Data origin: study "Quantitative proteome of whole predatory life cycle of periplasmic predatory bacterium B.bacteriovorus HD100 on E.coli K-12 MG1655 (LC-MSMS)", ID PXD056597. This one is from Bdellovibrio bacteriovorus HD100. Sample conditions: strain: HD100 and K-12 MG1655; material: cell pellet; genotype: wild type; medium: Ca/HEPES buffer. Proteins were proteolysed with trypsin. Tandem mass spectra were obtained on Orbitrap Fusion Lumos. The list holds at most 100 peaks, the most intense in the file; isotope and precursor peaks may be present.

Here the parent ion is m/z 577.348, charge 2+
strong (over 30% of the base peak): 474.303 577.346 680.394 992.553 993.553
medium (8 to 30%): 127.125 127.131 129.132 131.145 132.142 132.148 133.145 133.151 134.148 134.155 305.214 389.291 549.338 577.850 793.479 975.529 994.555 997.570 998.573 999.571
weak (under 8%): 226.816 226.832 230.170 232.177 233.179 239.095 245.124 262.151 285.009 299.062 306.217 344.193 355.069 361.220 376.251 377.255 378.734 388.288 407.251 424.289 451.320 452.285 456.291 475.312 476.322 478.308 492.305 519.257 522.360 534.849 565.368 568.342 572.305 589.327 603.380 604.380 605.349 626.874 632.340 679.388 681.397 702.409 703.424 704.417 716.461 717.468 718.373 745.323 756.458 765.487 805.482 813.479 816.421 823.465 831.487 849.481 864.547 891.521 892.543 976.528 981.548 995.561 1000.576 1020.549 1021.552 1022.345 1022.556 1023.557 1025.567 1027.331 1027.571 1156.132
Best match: (tmtpro)-FLDIVSR [0.99]
PTMs: a TMTpro tag on the N-terminus
Chemical formula: C47[13C]7H89N11[15N]2O14
Theoretical neutral mass: 1152.6827 Da
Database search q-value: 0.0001
Species: Bdellovibrio bacteriovorus
Neutral mass: 1152.681 Da
Order not fixed by the main ion series: S6-R7
Marked peaks:
reporter: 127.125
reporter: 127.131
reporter: 129.132
reporter: 131.145
reporter: 132.142
reporter: 132.148
reporter: 133.145
reporter: 133.151
reporter: 134.148
reporter: 134.155
y2-NH3: 245.124
y2: 262.151
tag ion: 305.214
tag ion M+1: 306.217
y3-NH3: 344.193
y3: 361.220
a1: 424.289
b1: 452.285
y4-H2O: 456.291
y4: 474.303
b2: 565.368
parent-H2O++: 568.342
y5-NH3: 572.305
parent++: 577.346
parent++ M+1: 577.850
y5: 589.327
b3: 680.394
b3 M+1: 681.397
y6: 702.409
a4: 765.487
b4: 793.479
a5: 864.547
b5: 892.543